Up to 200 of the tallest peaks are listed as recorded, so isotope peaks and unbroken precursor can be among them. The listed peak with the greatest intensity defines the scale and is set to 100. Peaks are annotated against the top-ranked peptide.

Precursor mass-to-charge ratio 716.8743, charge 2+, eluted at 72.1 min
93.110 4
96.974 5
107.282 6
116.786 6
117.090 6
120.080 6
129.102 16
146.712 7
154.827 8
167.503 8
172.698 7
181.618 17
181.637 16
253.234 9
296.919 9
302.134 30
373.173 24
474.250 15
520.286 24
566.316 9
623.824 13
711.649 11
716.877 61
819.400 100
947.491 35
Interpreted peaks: 520.286 -> y4, 819.400 -> y7, 947.491 -> y8, 474.250 -> y8(2+), 566.316 -> y10(2+), 623.824 -> y11(2+), 302.134 -> b3, 373.173 -> b4, 716.877 -> precursor(2+), 120.080 -> Imm-F
Potential peptides:
1. SVDALKPSDTFPR, high, 99%
Modified residues: none
Monoisotopic mass: 1431.7358 Da
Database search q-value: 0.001
Neutral mass: 1431.734 Da

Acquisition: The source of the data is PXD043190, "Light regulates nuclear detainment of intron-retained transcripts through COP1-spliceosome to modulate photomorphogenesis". Sample species: Arabidopsis thaliana. Sample conditions: genotype: DCS2 overexpression (YFP tag); treatment: immunoprecipitation bait DCS2 (YFP tag). Enzymatic digestion was performed using trypsin. Run on Orbitrap Fusion, fragmented with HCD.